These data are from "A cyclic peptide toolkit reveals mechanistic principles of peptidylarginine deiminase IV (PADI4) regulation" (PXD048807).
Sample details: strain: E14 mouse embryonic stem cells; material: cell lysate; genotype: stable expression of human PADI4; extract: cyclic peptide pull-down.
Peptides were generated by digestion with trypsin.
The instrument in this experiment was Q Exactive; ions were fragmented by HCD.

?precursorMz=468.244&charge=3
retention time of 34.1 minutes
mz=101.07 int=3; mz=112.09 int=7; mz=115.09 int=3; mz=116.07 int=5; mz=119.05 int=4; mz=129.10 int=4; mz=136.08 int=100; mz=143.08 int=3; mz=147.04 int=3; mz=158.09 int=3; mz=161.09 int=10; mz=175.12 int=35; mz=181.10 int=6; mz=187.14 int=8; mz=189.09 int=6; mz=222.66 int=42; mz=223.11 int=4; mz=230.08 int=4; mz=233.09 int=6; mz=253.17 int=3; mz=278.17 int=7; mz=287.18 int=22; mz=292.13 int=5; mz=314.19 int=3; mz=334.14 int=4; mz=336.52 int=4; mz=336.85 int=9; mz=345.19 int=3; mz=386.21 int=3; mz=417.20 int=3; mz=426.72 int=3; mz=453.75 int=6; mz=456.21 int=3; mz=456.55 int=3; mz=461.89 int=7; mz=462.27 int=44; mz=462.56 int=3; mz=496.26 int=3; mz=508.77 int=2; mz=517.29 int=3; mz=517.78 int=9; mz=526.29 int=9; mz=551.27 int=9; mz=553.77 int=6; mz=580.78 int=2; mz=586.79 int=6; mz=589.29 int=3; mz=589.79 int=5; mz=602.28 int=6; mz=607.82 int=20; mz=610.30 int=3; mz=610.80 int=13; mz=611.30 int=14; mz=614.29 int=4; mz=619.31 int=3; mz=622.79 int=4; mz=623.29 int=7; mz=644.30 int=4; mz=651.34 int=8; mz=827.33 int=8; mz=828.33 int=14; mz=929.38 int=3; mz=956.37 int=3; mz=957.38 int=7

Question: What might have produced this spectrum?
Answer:
#1 TSYQPGNLRPNR (99%)

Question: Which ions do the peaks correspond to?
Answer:
101.07	immonium Q
112.09	immonium R-NH3
136.08	immonium Y
158.09	y1-NH3
161.09	a2
175.12	y1
189.09	b2
292.13	int YQ
334.14	b3-H2O
386.21	y3
453.75	y8-NH3++
462.27	y8++
517.78	y9-NH3++
526.29	y9++
607.82	y10++
651.34	y11++

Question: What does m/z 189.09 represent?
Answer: m/z 189.09 corresponds to b2, i.e. the first 2 residues (TS), charge 1+.

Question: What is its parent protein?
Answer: Tripartite motif-containing protein 6 (Trim6, Q8BGE7), residues 61 to 72.